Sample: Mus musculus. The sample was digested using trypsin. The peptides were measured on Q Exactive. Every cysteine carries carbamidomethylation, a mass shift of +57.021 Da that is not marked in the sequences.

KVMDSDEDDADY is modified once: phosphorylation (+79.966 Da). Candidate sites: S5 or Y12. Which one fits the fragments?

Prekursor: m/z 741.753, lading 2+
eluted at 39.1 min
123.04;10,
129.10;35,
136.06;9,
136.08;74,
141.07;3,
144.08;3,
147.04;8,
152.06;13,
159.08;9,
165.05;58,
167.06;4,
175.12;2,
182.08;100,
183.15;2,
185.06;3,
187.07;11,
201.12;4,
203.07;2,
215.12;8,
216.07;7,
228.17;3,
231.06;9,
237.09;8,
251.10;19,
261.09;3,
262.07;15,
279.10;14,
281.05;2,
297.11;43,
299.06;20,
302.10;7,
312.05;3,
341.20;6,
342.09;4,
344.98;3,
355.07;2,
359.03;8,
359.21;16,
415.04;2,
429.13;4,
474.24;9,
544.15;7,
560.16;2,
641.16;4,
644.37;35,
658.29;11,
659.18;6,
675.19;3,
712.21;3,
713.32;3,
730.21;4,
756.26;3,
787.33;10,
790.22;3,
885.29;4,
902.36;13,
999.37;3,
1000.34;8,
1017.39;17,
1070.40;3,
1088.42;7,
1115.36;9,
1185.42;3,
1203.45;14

The position is S5, as in KVMDS[+79.9663]DEDDADY. y1 at 182.08, y2 at 297.11 and b9 at 1115.36 can be explained by S5 but not by Y12.

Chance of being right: 0.99
Matched peaks:
Imm-Y: 136.08
int(DA-CO): 159.08
y1: 182.08
int(DA): 187.07
int(DD-CO): 203.07
b2: 228.17
int(DD): 231.06
y2-H2O: 279.10
y2: 297.11
int(DDA): 302.10
b3-H2O: 341.20
b3: 359.21
b4: 474.24
b6-H3PO4: 658.29
b6: 756.26
b7-H3PO4: 787.33
b8-H3PO4: 902.36
b8: 1000.34
b9-H3PO4: 1017.39
b10-H3PO4: 1088.42
b9: 1115.36
b11-H3PO4: 1203.45